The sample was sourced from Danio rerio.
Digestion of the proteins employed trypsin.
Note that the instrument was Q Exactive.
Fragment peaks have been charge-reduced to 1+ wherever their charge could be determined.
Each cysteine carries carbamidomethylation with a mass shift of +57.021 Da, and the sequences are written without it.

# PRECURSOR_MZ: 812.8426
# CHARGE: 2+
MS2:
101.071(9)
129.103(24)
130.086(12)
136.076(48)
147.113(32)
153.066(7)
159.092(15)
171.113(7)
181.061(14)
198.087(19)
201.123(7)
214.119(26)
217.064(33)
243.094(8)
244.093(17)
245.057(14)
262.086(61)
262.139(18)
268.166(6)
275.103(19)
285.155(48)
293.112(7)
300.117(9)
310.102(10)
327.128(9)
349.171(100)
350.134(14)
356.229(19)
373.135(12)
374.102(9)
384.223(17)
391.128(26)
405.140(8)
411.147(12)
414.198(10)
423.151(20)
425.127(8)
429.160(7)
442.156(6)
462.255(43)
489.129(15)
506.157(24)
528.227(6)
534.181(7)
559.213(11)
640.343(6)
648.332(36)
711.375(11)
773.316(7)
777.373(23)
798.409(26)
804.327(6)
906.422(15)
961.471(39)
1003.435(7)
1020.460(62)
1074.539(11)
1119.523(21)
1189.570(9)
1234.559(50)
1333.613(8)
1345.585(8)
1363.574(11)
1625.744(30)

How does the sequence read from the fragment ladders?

Precursor m/z = 812.8426, charge = 2+, neutral mass = 1623.671 Da.

For the y series, read from the C-terminus and start from water plus a proton (19.018):
y1 147.113: +128.095 = K
y2 262.139: +115.026 = D
y3 349.171: +87.032 = S
y4 462.255: +113.084 = L/I
y5 648.332: +186.077 = W
y6 777.373: +129.041 = E
y7 906.422: +129.049 = E
y8 1020.460: +114.038 = N
y9 1119.523: +99.063 = V
y10 1234.559: +115.036 = D
Between the last y ion and the whole peptide (MH+): 390.12 = a gap that this step does not resolve

b ions read from the N-terminal end; the starting point is a proton (1.007):
b2 262.086: +261.079 = a gap consistent with C(+57.02) + T, or M(+15.99) + N
b3 391.128: +129.042 = E
b4 506.157: +115.029 = D

What the steps support is (261.079 Da)EDVNEEWLSDK; they leave the rest open. Read L as L or I.

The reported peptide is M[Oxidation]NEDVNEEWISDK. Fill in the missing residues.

261.079 Da is M[Oxidation]N, whose residues add up to 261.078.
Total: 1623.672 Da calculated, 1623.671 Da from the precursor.

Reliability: 0.99
Peak assignments: y(3) = 349.171, y(8) = 1020.460, b(2) = 262.086, y(10) = 1234.559, y(4) = 462.255, y(5) = 648.332, y(1) = 147.113, VN internal = 214.119, b(3) = 391.128, y(1)-H2O = 129.103, b(4) = 506.157, y(6) = 777.373, y(9) = 1119.523, b(2)-CH4SO = 198.087, y(2) = 262.139, NE internal = 244.093, y(7) = 906.422, b(4)-NH3 = 489.129, W immonium = 159.092, b(2)-NH3 = 245.057, y(1)-NH3 = 130.086, NEE internal = 373.135, NEEW internal = 559.213, b(3)-CH4SO = 327.128, b(3)-NH3 = 374.102, y(11)-H2O = 1345.585, y(8)-NH3 = 1003.435, IS internal = 201.123, precursor-NH3²⁺ = 804.327, b(4)-CH4SO = 442.156